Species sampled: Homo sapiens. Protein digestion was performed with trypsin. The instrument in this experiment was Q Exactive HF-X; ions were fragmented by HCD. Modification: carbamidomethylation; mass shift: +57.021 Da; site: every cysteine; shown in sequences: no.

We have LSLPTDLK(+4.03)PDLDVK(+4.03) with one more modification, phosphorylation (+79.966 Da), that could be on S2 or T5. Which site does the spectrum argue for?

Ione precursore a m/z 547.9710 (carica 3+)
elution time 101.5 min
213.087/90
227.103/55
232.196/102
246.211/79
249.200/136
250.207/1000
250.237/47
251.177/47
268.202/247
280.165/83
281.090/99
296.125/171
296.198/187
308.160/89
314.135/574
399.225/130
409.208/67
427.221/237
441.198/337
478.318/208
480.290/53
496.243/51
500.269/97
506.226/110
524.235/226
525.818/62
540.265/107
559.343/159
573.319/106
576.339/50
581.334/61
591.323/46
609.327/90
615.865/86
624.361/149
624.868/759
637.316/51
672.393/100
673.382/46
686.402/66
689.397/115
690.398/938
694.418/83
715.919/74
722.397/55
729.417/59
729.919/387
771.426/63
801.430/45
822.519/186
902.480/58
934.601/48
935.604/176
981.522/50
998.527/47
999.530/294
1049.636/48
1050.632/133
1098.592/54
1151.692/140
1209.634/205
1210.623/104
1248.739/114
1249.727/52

Ion evidence (b2 at 281.090, y11++ at 624.868 and y11 at 1248.739) fits S2, not T5. The modified site is S2, giving LS(+79.97)LPTDLK(+4.03)PDLDVK(+4.03).

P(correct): 99%
Peak identities: 250.207 = y2, 690.398 = y6, 624.868 = y11++, 314.135 = internal PTD, 441.198 = internal PDLD, 427.221 = internal LPTD, 478.318 = y4, 296.198 = b3-H3PO4, 822.519 = y7, 935.604 = y8, 296.125 = internal PTD-H2O, 559.343 = internal PTDLK(+4.03), 1050.632 = y9, 1248.739 = y11, 540.265 = internal PDLDV, 232.196 = y2-H2O, 672.393 = y6-H2O, 281.090 = b2, 213.087 = internal PD, 609.327 = b6-H3PO4, 615.865 = y11-H2O++, 246.211 = internal LK(+4.03), 715.919 = y13-H3PO4++, 525.818 = y9++, 576.339 = y10++